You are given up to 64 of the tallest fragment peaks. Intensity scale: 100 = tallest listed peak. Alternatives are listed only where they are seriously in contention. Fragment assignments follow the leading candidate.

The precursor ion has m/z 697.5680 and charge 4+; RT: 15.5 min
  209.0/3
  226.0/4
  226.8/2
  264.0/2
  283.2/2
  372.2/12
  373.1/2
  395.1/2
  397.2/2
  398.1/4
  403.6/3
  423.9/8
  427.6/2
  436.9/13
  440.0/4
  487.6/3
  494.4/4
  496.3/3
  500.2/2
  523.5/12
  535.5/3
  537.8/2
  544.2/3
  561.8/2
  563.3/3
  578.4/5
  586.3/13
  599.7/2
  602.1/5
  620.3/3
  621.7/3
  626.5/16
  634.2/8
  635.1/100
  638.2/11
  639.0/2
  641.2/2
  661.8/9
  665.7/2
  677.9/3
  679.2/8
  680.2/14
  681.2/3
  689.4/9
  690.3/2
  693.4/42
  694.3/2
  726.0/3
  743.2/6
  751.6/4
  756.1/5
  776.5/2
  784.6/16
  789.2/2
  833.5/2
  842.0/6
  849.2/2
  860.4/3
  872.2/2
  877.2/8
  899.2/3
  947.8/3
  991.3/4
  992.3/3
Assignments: 500.2 = y4, 372.2 = y6²⁺, 436.9 = y7²⁺, 586.3 = y10²⁺, 635.1 = y11²⁺, 756.1 = y13²⁺, 784.6 = y14²⁺, 523.5 = y14³⁺, 842.0 = y15²⁺, 563.3 = b4, 877.2 = b7, 860.4 = b7-NH3, 264.0 = a2, 693.4 = precursor-H2O⁴⁺
Sequence: QYRDDQANNDGNKPPSDESRNPNR, 99%
Formula: C110H171N41O45
Intensity explained: 54%
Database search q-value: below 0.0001
Protein match: Alkaline phosphatase D (phoD, P42251)
Protein positions: 336-359
Organism: Bacillus subtilis
Precursor neutral mass: 2786.243 Da
Order taken from the database: Q1-D4, D5-A7, N12-K13, P15-D17, S19-R20, N21-R24

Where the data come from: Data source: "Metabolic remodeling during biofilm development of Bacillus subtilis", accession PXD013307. Organism(s): Bacillus subtilis subsp. subtilis NCIB 3610 = ATCC 6051 = DSM 10. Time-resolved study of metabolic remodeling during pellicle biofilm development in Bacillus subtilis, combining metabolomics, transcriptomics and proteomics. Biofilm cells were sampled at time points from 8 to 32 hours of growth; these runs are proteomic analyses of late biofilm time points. Sample conditions: strain: NCIB 3610; material: pellicle biofilm cells; time: 28 h. Enzyme used for proteolysis: trypsin. The technique used to fragment the peptides was HCD. Fragment masses are of low resolution, good to about 0.5 m/z.